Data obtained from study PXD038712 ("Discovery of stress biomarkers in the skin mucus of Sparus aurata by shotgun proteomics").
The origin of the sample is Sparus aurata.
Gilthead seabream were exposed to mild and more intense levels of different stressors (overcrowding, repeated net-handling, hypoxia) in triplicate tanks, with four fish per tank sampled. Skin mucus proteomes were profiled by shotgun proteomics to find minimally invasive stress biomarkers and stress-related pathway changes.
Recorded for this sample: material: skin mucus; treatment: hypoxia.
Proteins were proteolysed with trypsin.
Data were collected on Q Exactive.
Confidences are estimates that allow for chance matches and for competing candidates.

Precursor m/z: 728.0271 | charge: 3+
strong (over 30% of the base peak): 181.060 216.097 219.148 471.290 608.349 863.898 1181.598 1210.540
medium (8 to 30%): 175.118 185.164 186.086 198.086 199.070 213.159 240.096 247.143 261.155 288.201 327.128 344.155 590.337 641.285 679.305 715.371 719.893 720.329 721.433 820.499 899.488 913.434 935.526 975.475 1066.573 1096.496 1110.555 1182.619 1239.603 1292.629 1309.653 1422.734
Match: SQQGASSNLQDMDVIHPLNK
Est. probability: 90%
Close rivals: none
Modifications: none
Protein: Proteoglycan 4-like (LOC115566136, A0A671XEP0)
Species: Sparus aurata
Precursor neutral mass: 2181.059 Da
Order not fixed by the main ion series: S1-Q2, G4-N8, P17-L18, N19-K20
Matched peaks: y4 = 471.290; b2 = 216.097; y5 = 608.349; y10 = 1181.598; y2 = 261.155; VI-CO internal = 185.164; y11 = 1309.653; b2-NH3 = 199.070; y8 = 935.526; b3-NH3 = 327.128; VI internal = 213.159; b3 = 344.155; y9 = 1066.573; y6 = 721.433; QG internal = 186.086; y11-NH3 = 1292.629; y7 = 820.499; y12 = 1422.734; b2-H2O = 198.086; y18-NH3²⁺ = 975.475